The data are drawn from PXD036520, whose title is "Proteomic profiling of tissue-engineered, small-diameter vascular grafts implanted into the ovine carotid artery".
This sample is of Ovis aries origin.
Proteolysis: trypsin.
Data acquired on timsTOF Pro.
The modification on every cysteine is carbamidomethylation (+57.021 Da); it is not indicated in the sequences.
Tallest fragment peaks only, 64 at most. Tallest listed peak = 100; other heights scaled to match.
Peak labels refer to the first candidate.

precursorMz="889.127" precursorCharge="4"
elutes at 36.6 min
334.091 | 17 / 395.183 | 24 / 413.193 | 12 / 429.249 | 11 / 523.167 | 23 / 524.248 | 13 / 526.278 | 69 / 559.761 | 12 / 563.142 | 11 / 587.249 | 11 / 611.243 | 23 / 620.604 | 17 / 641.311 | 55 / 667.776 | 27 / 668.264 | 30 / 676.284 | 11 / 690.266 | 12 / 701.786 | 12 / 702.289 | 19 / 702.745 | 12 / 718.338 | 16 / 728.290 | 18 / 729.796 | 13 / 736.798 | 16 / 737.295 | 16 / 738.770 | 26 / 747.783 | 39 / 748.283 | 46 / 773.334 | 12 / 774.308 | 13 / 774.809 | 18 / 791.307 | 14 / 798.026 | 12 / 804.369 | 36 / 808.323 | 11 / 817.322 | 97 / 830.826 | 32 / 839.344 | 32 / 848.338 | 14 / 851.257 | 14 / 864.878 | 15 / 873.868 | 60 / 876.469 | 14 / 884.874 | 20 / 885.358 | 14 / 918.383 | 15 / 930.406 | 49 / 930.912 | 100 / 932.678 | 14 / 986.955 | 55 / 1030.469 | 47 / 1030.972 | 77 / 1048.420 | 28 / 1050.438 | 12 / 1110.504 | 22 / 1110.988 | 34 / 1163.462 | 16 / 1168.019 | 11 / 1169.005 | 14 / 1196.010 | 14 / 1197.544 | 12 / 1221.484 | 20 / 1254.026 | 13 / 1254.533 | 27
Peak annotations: y(14)++ (817.32); y(15)++ +I (873.87); y(16)++ +I (930.41); y(16)+++ (620.60); y(17)++ +L (986.96); y(18)++ +S (1030.47); y(19)++ +C (1110.50); y(21)++ +GN (1196.01); b(3) +HFQ (413.19); b(4) +I (526.28); b(5) +D (641.31); b(6) +Y (804.37); b(8) +DE (1048.42); b(9) +D (1163.46); b(11)++ +GN (667.78); b(12)++ +C (747.78); b(13)++ +S (791.31); y(14)-H2O++ (808.32); y(15)-H2O++ (864.88); b(3)-H2O (395.18); b(12)-H2O++ (738.77); b(14)-NH3++ (839.34); prec-NH3++++ (884.87); internal-DYDE (523.17); b(12)++ 13C (748.28); y(16)++ 13C (930.91); y(18)++ 13C (1030.97)
Leading candidate: HFQIDYDEDGNCSLIISDVCGDDDAKYTCK
Assignment confidence: high
Runners-up: -
Modified residues: only the fixed ones
Elemental formula: C148H221N39O57S3
Explained intensity: 64%
Bond coverage: 12 of 29